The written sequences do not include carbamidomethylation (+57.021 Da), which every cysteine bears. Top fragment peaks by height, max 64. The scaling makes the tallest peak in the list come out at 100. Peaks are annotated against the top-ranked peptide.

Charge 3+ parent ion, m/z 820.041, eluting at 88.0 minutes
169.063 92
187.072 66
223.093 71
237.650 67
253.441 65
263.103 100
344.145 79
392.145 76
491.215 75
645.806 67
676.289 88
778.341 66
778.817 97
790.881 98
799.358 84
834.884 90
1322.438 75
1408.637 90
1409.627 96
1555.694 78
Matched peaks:
676.29  y(11)^2
778.34  y(13)^2
834.88  y(14)^2
187.07  b(2)
169.06  b(2)-H2O
344.15  DEV internal
392.15  FDE internal
491.22  FDEV internal
Hits:
* EGLFDEVIFGPTKDWECACGK [weak, 60%]

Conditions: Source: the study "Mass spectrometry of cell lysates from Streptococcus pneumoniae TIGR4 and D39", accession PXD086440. The study's record names Streptococcus pneumoniae TIGR4 and Streptococcus pneumoniae D39. The sample was digested using trypsin. Instrument: Q Exactive HF.